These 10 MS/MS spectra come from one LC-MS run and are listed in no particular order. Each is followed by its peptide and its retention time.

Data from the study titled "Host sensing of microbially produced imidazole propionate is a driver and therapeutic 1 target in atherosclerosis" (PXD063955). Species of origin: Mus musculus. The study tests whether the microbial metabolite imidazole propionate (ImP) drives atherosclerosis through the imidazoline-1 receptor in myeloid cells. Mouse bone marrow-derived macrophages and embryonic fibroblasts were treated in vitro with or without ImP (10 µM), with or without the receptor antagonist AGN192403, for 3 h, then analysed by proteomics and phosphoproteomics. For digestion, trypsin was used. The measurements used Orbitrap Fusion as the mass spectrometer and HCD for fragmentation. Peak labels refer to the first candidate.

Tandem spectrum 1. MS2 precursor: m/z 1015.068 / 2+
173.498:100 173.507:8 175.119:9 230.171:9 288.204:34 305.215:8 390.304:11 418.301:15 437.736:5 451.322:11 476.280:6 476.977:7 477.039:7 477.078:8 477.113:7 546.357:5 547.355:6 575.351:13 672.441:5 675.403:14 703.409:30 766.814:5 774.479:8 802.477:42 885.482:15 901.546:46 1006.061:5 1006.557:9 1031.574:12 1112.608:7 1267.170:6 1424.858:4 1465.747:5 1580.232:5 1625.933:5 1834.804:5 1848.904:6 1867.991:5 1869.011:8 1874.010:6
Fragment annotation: 175.119 y1 +R; 288.204 y2 +L; 885.482 y9; 1112.608 y11 +NL; 418.301 b1 +(tmtpro)-I; 546.357 b2 +Q; 675.403 b3 +E; 1031.574 b6 +LEN; 390.304 a1; 1006.061 prec-18^2+; 1006.557 prec-17^2+; 305.215 intact tag
Match: (tmtpro)-IQELENLPGSLAGDLR
Estimated probability: 0.99
RT: 292.5 min

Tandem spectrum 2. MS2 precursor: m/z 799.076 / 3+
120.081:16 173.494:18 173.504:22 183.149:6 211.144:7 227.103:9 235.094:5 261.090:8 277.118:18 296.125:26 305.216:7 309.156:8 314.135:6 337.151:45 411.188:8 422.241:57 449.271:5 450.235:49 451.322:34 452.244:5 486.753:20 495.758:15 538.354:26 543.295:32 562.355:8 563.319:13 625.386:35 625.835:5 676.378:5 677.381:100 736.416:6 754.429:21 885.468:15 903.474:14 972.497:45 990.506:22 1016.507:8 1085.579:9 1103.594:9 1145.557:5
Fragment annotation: 451.322 y1 +K(tmtpro); 538.354 y2 +S; 625.386 y3 +S; 754.429 y4 +E; 885.468 y5 +M; 1016.507 y6 +M; 1145.557 y7 +E; 449.271 b2 +(tmtpro)-GS; 562.355 b3 +L; 677.381 b4 +D; 903.474 b6 +PE; 990.506 b7 +S; 1103.594 b8 +I; 736.416 y4-18; 972.497 b7-18; 1085.579 b8-18; 227.103 internal-PE; 261.090 internal-EM; 277.118 internal-FE; 296.125 internal-PES-18; 314.135 internal-PES; 120.081 F immonium; 305.216 intact tag
Match: (tmtpro)-GSLDPESIFEMMESSK(tmtpro)
Estimated probability: 0.99
RT: 336.2 min

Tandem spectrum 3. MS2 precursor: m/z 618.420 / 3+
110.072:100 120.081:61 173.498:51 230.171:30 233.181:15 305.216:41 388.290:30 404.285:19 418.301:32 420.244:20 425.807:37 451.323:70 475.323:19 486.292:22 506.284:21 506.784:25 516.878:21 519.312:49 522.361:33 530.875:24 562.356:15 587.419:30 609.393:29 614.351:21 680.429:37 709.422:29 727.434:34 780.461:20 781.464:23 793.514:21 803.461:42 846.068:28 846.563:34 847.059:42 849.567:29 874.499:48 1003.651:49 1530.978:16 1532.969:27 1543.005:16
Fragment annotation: 451.323 y1 +K(tmtpro); 522.361 y2 +A; 609.393 y3 +S; 680.429 y4 +A; 793.514 y5 +L; 1003.651 y7 +PI; 418.301 b1 +(tmtpro)-L; 425.807 b2^2+ +K(tmtpro); 530.875 b4^2+ +PI; 587.419 b5^2+ +L; 305.216 intact tag
Match: (tmtpro)-LK(tmtpro)PILASAK(tmtpro)
Estimated probability: 0.99
RT: 159.3 min

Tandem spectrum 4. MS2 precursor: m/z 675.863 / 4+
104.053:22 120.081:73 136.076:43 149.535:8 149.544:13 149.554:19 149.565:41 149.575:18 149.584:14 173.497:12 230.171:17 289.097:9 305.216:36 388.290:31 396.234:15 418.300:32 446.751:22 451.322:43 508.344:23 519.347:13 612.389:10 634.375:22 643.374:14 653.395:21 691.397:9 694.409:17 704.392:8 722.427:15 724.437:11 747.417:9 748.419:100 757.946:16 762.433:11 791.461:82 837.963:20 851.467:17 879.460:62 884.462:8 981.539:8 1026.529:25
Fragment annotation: 451.322 y1 +K(tmtpro); 508.344 y2 +G; 694.409 y4 +GE; 791.461 y5 +P; 396.234 y5^2+; 612.389 y6^2+ +K(tmtpro); 722.427 y8^2+ +GY; 757.946 y9^2+ +A; 837.963 y10^2+ +C(cam); 418.300 b1 +(tmtpro)-I; 519.347 b2 +T; 634.375 b3 +D; 748.419 b4 +N; 879.460 b5 +M; 1026.529 b6 +F; 851.467 a5; 289.097 internal-C(cam)AG; 653.395 internal-GYK(tmtpro); 724.437 internal-AGYK(tmtpro); 104.053 M immonium; 120.081 F immonium; 136.076 Y immonium; 305.216 intact tag
Match: (tmtpro)-ITDNMFC(cam)AGYK(tmtpro)PGEGK(tmtpro)
Estimated probability: 0.99
RT: 175.1 min

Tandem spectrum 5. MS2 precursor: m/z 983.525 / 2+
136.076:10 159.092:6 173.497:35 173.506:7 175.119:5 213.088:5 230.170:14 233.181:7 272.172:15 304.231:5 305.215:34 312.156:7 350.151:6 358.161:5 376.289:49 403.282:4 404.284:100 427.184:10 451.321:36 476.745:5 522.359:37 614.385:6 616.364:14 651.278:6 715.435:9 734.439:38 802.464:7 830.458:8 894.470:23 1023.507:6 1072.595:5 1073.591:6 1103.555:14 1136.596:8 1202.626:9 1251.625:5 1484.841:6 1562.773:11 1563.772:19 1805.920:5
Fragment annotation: 451.321 y1 +K(tmtpro); 522.359 y2 +A; 734.439 y4 +PD; 894.470 y5 +C(cam); 1023.507 y6 +E; 1136.596 y7 +L; 1251.625 y8 +D; 1562.773 y11 +PDV; 404.284 b1 +(tmtpro)-V; 616.364 b3 +PD; 715.435 b4 +V; 830.458 b5 +D; 1072.595 b7 +LE; 376.289 a1; 802.464 a5; 213.088 internal-PD; 312.156 internal-PDV; 358.161 internal-DLE; 427.184 internal-PDVD; 305.215 intact tag; 1073.591 b7 isotope; 1563.772 y11 isotope
Match: (tmtpro)-VPDVDLEC(cam)PDAK(tmtpro)
Estimated probability: 0.99
RT: 169.3 min

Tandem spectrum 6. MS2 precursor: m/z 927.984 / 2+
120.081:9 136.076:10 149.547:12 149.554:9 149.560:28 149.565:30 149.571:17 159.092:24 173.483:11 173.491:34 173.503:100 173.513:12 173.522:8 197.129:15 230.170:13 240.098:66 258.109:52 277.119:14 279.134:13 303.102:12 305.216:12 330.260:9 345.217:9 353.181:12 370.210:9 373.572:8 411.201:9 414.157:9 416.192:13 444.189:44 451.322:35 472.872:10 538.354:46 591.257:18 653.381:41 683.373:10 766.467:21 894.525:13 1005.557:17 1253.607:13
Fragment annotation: 451.322 y1 +K(tmtpro); 538.354 y2 +S; 653.381 y3 +D; 766.467 y4 +L; 894.525 y5 +Q; 258.109 b2 +(ac)-SQ; 444.189 b3 +W; 591.257 b4 +F; 1005.557 y6-17; 240.098 b2-18; 416.192 a3; 277.119 internal-FE; 370.210 internal-LQQ; 120.081 F immonium; 159.092 W immonium; 305.216 intact tag
Match: (ac)-SQWFELQQLDSK(tmtpro)
Estimated probability: 0.99
RT: 298.9 min

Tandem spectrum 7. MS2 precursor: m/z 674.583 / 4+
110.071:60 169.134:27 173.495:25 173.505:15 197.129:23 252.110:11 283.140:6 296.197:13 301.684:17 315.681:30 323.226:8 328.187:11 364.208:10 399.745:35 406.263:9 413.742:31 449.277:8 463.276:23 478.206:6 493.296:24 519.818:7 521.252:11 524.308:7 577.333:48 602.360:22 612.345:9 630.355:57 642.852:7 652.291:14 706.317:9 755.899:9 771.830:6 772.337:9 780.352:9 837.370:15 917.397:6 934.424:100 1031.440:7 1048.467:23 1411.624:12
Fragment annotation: 521.252 y5; 652.291 y6 +M; 780.352 y7 +Q; 837.370 y8 +G; 934.424 y9 +P; 1048.467 y10 +N; 1411.624 y13 +PEH; 706.317 y13^2+; 771.830 y14^2+ +M; 406.263 b1 +(tmtpro)-T; 493.296 b2 +S; 630.355 b3 +H; 315.681 b3^2+; 364.208 b4^2+ +P; 413.742 b5^2+ +V; 463.276 b6^2+ +V; 519.818 b7^2+ +I; 577.333 b8^2+ +D; 642.852 b9^2+ +M; 755.899 b11^2+ +PE; 917.397 y9-17; 1031.440 y10-17; 612.345 b3-18; 602.360 a3; 169.134 internal-PV-28; 197.129 internal-PV; 252.110 internal-HN; 283.140 internal-PGQ; 296.197 internal-PVV; 328.187 internal-VID; 478.206 internal-PEHN; 524.308 internal-PVVID; 110.071 H immonium; 772.337 y14^2+ isotope
Match: (tmtpro)-TSHPVVIDMPEHNPGQMGGTMR
Estimated probability: 0.99
RT: 107.8 min

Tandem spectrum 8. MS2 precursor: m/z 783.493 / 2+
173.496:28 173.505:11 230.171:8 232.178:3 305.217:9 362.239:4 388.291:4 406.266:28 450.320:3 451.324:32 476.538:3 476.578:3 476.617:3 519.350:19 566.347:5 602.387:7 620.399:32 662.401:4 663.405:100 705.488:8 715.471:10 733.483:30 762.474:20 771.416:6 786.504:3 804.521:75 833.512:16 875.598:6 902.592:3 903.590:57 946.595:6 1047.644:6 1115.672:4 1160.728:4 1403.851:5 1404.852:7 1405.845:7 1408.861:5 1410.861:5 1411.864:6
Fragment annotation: 451.324 y1 +K(tmtpro); 566.347 y2 +D; 663.405 y3 +P; 762.474 y4 +V; 833.512 y5 +A; 946.595 y6 +I; 1047.644 y7 +T; 1160.728 y8 +I; 406.266 b1 +(tmtpro)-T; 519.350 b2 +I; 620.399 b3 +T; 733.483 b4 +I; 804.521 b5 +A; 903.590 b6 +V; 1115.672 b8 +PD; 602.387 b3-18; 715.471 b4-18; 786.504 b5-18; 705.488 a4; 875.598 a6; 305.217 intact tag
Match: (tmtpro)-TITIAVPDK(tmtpro)
Estimated probability: 0.99
RT: 173.2 min

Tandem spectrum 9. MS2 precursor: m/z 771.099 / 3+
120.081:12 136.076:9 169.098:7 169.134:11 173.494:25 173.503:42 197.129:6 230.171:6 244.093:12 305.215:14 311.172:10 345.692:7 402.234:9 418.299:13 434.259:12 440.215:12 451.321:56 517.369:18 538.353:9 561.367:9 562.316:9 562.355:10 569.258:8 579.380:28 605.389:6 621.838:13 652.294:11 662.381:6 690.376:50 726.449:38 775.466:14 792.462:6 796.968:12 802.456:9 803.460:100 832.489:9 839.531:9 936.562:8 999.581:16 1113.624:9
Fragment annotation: 451.321 y1 +K(tmtpro); 579.380 y2 +Q; 726.449 y3 +F; 839.531 y4 +L; 434.259 b1 +(tmtpro)-E; 562.316 b2 +Q; 690.376 b3 +Q; 803.460 b4 +L; 999.581 b6 +PV; 1113.624 b7 +N; 561.367 y2-18; 562.355 y2-17; 802.456 y11-18^2+; 662.381 a3; 775.466 a4; 169.134 internal-PV-28; 197.129 internal-PV; 244.093 internal-NE; 311.172 internal-PVN; 440.215 internal-PVNE; 569.258 internal-PVNEE; 120.081 F immonium; 305.215 intact tag
Match: (tmtpro)-EQQLPVNEETLFQK(tmtpro)
Estimated probability: 0.99
RT: 207.9 min

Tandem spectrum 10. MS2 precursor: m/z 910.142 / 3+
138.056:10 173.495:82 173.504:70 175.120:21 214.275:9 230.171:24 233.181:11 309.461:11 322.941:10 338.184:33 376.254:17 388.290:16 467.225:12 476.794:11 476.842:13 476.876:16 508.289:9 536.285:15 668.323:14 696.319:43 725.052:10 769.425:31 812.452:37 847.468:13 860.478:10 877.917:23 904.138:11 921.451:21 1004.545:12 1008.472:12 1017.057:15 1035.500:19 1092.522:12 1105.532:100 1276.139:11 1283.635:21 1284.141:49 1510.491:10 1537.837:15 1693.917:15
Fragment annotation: 175.120 y1 +R; 338.184 y2 +Y; 467.225 y3 +E; 921.451 y7; 1008.472 y8 +S; 1105.532 y9 +P; 1537.837 y10 +K(tmtpro); 769.425 y10^2+; 1693.917 y12 +GV; 847.468 y12^2+; 376.254 b1 +(tmtpro)-A; 536.285 b2 +C(cam); 696.319 b3 +C(cam); 1035.500 b6 +PLE; 1092.522 b7 +G; 812.452 b9^2+ +VK(tmtpro); 1017.057 b13^2+; 508.289 a2; 668.323 a3; 904.138 prec-18^3+
Match: (tmtpro)-AC(cam)C(cam)PLEGVK(tmtpro)PSPQQTEYR
Estimated probability: 0.99
RT: 114.9 min